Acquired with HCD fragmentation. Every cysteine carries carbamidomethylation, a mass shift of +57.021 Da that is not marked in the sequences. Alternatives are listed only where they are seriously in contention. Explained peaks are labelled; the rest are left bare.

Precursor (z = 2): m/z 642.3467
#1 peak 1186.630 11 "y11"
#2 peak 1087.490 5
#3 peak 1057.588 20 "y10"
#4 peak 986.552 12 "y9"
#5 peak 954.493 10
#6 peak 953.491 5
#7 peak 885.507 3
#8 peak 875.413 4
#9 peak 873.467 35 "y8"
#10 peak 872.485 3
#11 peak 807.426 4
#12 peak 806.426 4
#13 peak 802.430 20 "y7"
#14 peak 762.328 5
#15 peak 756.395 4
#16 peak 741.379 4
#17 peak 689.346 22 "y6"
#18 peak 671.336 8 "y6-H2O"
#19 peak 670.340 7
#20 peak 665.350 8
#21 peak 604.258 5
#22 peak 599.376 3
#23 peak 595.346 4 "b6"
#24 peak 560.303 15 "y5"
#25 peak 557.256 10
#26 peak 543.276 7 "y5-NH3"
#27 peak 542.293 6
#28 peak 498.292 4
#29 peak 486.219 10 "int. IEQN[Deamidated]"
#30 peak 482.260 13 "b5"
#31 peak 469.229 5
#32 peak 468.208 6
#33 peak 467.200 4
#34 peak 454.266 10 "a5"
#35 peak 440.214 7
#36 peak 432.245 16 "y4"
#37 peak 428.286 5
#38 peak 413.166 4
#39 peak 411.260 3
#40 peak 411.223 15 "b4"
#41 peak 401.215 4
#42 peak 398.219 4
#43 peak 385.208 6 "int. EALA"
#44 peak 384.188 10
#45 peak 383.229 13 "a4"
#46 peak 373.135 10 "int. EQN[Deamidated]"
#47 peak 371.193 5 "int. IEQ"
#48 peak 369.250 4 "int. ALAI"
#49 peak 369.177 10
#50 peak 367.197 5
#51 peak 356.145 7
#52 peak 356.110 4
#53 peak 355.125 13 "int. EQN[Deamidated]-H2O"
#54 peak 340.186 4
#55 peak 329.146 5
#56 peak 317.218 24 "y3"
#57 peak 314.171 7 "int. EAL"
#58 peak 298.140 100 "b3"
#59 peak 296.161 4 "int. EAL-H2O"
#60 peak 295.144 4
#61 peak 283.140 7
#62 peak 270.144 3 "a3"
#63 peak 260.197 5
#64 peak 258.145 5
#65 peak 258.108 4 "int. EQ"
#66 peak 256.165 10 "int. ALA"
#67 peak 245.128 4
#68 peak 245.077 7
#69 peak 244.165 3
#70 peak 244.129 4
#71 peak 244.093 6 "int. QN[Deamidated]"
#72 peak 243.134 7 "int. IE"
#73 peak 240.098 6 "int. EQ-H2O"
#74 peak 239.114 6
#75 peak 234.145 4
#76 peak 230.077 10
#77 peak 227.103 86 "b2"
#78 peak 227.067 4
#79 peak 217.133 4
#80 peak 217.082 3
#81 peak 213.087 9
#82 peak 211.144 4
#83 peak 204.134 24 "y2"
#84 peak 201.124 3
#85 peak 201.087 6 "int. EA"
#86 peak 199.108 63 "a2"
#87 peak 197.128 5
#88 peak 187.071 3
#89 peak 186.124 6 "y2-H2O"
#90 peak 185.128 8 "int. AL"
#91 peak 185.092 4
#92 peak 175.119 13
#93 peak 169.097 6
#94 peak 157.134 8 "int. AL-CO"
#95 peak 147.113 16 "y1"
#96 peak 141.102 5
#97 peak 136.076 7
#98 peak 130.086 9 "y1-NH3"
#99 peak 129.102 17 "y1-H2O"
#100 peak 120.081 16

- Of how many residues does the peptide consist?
  A total of 12 residues.

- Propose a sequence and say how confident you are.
  PEALAIEQN[Deamidated]LGK - very high, 98%

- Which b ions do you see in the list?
  b2, b3, b4, b5 and b6.